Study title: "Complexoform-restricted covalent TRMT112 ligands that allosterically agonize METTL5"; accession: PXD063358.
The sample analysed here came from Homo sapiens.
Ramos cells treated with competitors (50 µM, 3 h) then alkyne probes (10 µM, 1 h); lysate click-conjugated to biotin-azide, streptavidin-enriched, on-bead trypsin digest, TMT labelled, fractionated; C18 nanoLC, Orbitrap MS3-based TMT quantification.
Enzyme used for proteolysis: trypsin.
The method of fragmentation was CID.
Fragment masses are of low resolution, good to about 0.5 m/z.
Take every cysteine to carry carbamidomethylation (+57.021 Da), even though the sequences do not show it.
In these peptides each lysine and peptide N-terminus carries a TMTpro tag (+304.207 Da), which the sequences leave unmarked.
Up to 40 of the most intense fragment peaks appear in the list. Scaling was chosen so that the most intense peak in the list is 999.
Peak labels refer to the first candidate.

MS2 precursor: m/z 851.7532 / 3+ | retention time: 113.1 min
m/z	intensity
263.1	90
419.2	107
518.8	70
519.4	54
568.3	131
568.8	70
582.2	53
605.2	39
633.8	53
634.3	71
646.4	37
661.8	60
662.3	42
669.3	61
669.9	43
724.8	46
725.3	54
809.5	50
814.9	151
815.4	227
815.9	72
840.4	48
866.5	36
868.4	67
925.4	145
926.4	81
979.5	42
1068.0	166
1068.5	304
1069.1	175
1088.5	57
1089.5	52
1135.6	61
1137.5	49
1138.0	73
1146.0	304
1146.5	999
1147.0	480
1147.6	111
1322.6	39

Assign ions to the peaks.
263.1  y(2)
419.2  y(3)
582.2  y(4)
868.4  y(7)
925.4  y(8)
1088.5  y(9)
646.4  b(4)
809.5  b(5)
866.5  b(6)
979.5  b(7)
518.8  b(8)++
1135.6  b(9)
568.3  b(9)++
633.8  b(10)++
669.3  b(11)++
815.4  b(13)++
1068.5  b(18)++
1146.5  b(19)++
926.4  y(8) M+1

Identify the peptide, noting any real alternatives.
1) QAAAYGLGVMAQYGGDNYRPF: high, 99%